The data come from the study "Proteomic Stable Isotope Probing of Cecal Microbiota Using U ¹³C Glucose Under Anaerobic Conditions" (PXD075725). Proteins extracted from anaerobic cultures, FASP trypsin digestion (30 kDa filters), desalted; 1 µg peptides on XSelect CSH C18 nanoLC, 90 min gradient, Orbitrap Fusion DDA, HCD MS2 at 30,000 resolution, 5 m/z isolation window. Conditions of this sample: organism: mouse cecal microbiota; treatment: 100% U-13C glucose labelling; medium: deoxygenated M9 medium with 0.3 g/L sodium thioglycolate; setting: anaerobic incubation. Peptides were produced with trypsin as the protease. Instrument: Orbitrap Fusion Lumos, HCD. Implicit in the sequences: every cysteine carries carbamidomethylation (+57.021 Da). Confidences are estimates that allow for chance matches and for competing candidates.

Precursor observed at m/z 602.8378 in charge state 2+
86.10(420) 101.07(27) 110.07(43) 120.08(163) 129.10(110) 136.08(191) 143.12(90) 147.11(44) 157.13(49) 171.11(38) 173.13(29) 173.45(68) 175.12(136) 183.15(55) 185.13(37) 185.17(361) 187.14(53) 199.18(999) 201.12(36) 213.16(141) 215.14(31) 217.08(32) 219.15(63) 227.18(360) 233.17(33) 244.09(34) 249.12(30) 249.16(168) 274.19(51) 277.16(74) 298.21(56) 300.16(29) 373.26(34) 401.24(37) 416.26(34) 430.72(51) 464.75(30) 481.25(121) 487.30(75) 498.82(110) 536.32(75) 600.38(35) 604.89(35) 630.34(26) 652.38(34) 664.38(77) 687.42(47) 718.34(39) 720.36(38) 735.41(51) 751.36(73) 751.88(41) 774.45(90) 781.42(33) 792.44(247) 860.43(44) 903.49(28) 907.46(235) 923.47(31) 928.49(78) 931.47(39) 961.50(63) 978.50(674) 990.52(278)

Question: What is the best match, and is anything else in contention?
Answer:
- LIADGAQYVVR (confidence 99%)

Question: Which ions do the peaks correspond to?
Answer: Imm-L/I = 86.10 | Imm-Q = 101.07 | Imm-Y = 136.08 | int(IA-CO) = 157.13 | y1+ = 175.12 | int(IA) = 185.13 | a2+ = 199.18 | b2+ = 227.18 | int(ADG) = 244.09 | y2+ = 274.19 | b3+ = 298.21 | int(IAD) = 300.16 | y3+ = 373.26 | y4+ = 536.32 | y5+ = 664.38 | y6+ = 735.41 | y7+ = 792.44 | y8+ = 907.46 | y9+ = 978.50
Likely also present: IVSESSIAAGIR, 2+, precursor 601.84. Ions: b2+ = 213.16 | y4+ = 416.26 | y5+ = 487.30 | y6+ = 600.38 | y7+ = 687.42 | y8+ = 774.45 | y9+ = 903.49 | y10+ = 990.52